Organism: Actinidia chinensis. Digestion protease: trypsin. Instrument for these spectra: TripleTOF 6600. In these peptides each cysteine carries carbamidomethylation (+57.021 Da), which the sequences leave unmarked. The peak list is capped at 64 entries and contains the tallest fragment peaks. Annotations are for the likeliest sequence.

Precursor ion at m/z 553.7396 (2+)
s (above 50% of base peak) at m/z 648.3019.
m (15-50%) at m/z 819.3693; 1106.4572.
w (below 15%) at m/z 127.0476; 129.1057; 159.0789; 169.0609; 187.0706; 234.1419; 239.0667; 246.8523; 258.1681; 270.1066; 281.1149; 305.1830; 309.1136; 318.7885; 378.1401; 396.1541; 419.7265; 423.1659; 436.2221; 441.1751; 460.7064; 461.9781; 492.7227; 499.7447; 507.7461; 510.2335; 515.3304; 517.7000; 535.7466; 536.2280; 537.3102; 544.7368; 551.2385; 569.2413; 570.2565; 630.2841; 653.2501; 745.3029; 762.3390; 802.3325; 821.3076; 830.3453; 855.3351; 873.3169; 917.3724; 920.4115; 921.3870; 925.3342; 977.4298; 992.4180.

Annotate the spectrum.
y2	234.14
y3	305.18
y4	436.22
y5	551.24
y6	648.30
y7	762.34
y8	819.37
y9	920.41
y9²⁺	460.71
y10	977.43
b2	187.07
y6-H2O	630.28
y8-NH3	802.33
b2-H2O	169.06
b3-H2O	270.11
b5-H2O	441.18
b7-H2O	653.25
b9-H2O	855.34
a2	159.08
precursor-H2O²⁺	544.74

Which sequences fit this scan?
EGTGNPDMASK
How sure: 0.99

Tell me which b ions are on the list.
b2.

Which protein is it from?
SH3 domain-containing protein (CEY00_Acc10744, A0A2R6R6S8), residues 223 to 233 (not unique: other genes encoding it, 1).

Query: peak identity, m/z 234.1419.
m/z 234.1419, ion y2, the last 2 residues (SK), charge 1+.